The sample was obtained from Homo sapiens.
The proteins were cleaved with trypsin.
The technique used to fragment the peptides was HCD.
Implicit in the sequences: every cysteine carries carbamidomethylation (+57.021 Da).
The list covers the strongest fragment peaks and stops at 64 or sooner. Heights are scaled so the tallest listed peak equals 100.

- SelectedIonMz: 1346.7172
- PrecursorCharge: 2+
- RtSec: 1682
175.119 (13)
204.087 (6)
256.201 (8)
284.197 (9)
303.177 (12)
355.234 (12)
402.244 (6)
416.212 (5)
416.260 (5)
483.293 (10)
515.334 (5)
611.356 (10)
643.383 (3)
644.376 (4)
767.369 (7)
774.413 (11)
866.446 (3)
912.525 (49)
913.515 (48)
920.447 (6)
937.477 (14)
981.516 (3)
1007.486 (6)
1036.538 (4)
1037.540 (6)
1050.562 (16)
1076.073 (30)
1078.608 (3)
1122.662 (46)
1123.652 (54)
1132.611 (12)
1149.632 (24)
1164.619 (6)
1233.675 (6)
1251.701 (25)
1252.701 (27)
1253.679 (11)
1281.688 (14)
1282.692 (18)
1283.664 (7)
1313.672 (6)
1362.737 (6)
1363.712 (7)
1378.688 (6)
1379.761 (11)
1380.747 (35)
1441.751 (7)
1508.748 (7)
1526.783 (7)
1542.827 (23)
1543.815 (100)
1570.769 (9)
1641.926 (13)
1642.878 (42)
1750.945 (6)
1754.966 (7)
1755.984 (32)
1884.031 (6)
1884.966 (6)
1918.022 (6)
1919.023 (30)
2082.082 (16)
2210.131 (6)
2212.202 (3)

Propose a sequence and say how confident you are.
{"[Carbamyl]-KLAQQYYLVYQEPIPTAQLVQR": 0.85}

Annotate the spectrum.
175.119 = y1 | 303.177 = y2 | 402.244 = y3 | 515.334 = y4 | 643.383 = y5 | 912.525 = y8 | 920.447 = b7-H2O | 981.516 = b16-NH3++ | 1122.662 = y10 | 1132.611 = b9-H2O | 1233.675 = y11-H2O | 1251.701 = y11 | 1252.701 = y11 13C | 1313.672 = b10 | 1362.737 = y12-NH3 | 1379.761 = y12 | 1441.751 = b11 | 1542.827 = y13 | 1570.769 = b12 | 1641.926 = y14 | 1754.966 = y15 | 1918.022 = y16

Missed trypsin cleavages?
Number missed: 1, directly after K1.

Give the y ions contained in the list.
y1, y2, y3, y4, y5, y8, y10, y11, y12, y13, y14, y15 and y16.

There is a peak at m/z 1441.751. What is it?
The ion b11 accounts for m/z 1441.751: the first 11 residues (KLAQQYYLVYQ), charge 1+.

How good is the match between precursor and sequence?
The m/z calculates to 1346.7265, so the error is -6.9 ppm.